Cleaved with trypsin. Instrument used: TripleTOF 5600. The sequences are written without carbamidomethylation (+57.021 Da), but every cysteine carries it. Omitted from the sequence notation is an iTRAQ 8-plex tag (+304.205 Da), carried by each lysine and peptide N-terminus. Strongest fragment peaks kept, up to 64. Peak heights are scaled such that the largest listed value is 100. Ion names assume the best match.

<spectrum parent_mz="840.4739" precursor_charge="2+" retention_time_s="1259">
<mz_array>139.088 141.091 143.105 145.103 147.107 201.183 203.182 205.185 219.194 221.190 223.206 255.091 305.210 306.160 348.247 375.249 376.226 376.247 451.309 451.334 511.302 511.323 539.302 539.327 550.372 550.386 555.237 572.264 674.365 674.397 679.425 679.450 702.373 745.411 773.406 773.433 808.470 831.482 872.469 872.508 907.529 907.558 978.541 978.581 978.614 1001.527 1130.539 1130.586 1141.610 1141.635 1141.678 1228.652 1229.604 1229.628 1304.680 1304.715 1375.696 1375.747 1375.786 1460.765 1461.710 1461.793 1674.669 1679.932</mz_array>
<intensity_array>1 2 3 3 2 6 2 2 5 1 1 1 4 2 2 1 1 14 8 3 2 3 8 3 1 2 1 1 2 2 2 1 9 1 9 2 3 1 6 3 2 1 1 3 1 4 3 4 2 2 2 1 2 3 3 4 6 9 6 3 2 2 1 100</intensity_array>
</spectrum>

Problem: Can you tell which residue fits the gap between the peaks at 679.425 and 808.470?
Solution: A difference of 129.045 is observed; it matches glutamate (E), residue mass 129.043.

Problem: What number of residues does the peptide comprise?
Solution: 9 residues long.

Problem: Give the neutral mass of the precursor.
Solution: Neutral mass = 2 × (m/z − 1.00728) = 1678.933 Da.

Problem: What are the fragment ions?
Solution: p+ 1679.932, b1+ 376.247, b3+ 702.373, b4+ 773.406, b5+ 872.469, b7+ 1130.586, intact tag 305.210, b6+ 1001.527, y8+ 1304.715, b8+ 1229.628, y6+ 978.581, y4+ 808.470, a2+ 511.323, y2+ 550.386, y7+ 1141.635, y3+ 679.425, y5+ 907.529, a4+ 745.411, p-H2O++ 831.482

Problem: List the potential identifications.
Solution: AYYAVEEVK - very strong, 99%

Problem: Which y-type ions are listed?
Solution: y2, y3, y4, y5, y6, y7 and y8.

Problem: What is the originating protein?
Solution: MPN domain-containing protein (Ahy_A07g031978, A0A445C5K9), residues 207 to 215; number of other genes with the same peptide: 3.

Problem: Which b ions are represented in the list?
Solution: b1, b3, b4, b5, b6, b7 and b8.